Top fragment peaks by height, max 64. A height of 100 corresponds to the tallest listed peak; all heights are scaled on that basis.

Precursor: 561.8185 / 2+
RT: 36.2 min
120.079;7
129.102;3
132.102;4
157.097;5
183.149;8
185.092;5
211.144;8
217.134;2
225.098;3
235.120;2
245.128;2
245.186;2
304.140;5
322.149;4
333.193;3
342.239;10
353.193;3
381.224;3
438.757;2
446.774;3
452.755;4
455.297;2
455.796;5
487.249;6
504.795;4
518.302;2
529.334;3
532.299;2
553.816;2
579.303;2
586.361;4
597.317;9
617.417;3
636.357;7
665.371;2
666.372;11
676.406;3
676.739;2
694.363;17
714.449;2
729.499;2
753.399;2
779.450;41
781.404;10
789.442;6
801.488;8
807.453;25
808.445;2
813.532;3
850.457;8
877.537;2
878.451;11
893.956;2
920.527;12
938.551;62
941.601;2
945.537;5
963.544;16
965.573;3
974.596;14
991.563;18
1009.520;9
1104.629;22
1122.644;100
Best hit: SPHSKPFPIL
Confidence: confident
Precursor mass error: -0.8 ppm
Matched intensity: 32%
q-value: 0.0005
Species: Homo sapiens
Precursor neutral mass: 1121.622 Da
Residues the ladder does not order: P6-F7
Assignments:
y8 938.551
PHSKPF internal 694.363
y8-H2O 920.527
b8 878.451
y3 342.239
b7 781.404
y7 801.488
a8 850.457
imm F 120.079
a2 157.097
b2 185.092
b3-H2O 304.140
y1 132.102
b3 322.149
y5 586.361
HSK internal 353.193
y9^2 518.302
y2 245.186
y6 714.449

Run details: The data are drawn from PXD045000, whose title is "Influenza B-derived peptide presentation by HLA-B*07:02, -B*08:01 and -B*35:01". Sample: Homo sapiens. Experimental condition: strain: C1R.B*07:02; material: B-lymphoblastoid cells; genotype: transfected with HLA-B*07:02; treatment: uninfected; extract: HLA class I peptides immunopurified with W6/32 antibody; fraction: pool 3. Enzyme field: none; sample not digested. The instrument in this experiment was Q Exactive.